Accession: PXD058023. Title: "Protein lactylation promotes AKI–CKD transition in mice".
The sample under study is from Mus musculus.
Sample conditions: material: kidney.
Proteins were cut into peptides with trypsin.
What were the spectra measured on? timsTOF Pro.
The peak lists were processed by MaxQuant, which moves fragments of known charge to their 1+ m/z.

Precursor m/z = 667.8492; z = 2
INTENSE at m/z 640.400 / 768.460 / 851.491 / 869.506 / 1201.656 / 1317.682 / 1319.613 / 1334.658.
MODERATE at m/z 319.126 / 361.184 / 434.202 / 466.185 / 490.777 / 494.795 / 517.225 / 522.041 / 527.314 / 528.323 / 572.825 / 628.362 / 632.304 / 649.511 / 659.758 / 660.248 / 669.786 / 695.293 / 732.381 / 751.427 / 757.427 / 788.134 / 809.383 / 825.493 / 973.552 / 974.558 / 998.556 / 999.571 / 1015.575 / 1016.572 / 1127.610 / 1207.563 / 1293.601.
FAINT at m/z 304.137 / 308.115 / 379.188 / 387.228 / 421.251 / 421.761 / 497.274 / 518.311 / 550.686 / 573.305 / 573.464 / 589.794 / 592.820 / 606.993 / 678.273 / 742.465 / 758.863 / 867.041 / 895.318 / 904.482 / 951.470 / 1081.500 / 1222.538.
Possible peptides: {"QLAK[+86.0368]IQTFQGD": 0.90}
Calculated monoisotopic mass: 1333.6878 Da; Share of listed intensity explained: 43%; Species: Mus musculus; Observed mass: 1333.684 Da; Peptide ends: one end was not made by the enzyme; Stretches of unproven order: Q1-K4
Peak annotations:
* 319.126 = y3
* 466.185 = y4
* 695.293 = y6
* 527.314 = b4
* 640.400 = b5
* 768.460 = b6
* 869.506 = b7
* 1016.572 = b8
* 572.825 = b9 2+
* 1201.656 = b10
* 678.273 = y6-NH3
* 751.427 = b6-NH3
* 851.491 = b7-H2O
* 998.556 = b8-H2O
* 1127.610 = b9-NH3
* 592.820 = b10-NH3 2+
* 434.202 = int TFQG